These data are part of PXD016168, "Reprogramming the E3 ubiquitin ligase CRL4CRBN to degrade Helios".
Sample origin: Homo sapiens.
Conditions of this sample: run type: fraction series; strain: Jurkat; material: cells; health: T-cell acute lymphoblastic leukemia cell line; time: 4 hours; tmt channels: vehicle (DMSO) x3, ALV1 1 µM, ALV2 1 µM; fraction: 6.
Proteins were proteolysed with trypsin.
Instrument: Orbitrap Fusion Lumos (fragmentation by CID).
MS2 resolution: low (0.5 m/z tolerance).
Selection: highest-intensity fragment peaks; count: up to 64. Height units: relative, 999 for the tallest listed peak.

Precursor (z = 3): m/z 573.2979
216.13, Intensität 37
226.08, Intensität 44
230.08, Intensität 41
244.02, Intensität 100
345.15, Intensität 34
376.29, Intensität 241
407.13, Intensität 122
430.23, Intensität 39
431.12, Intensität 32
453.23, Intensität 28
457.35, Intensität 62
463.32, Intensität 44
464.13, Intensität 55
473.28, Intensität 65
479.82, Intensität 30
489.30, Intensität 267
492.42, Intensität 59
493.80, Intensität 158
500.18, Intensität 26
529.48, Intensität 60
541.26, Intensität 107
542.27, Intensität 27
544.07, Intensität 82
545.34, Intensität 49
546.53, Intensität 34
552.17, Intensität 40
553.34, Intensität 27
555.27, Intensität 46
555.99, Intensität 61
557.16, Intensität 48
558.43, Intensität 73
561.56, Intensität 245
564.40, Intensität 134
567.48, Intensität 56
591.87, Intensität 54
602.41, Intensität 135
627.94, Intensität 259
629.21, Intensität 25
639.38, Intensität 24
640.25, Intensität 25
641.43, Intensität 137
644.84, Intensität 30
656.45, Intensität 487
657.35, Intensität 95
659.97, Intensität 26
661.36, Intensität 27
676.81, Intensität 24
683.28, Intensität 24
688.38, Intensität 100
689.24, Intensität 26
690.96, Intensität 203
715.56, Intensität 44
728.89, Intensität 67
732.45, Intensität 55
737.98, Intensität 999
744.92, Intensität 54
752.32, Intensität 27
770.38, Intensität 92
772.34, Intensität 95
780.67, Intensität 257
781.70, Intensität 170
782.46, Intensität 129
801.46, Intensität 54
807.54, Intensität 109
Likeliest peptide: NEYGPVLHM(+15.99)PTSK(+229.16) [99%]
Mods: oxidation on M9 and a TMT 6/10/11-plex tag on K13
Molecular formula: C73[13C]4H121N18[15N]O23S
Monoisotopic mass: 1716.8708 Da
Precursor mass error: +0.6 ppm
Share of listed intensity explained: 41%
Bonds covered: 8 of 12
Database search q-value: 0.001
Taxon: Homo sapiens
Neutral mass: 1716.872 Da
Order taken from the database: N1-E2, P5-L7, H8-M9
Assigned peaks: 216.13: a2, 226.08: b2-H2O, 244.02: b2, 376.29: y1, 407.13: b3, 463.32: y2, 464.13: b4, 473.28: y6^2+, 564.40: y3, 627.94: y9^2+, 656.45: y10^2+, 661.36: y4, 737.98: y11^2+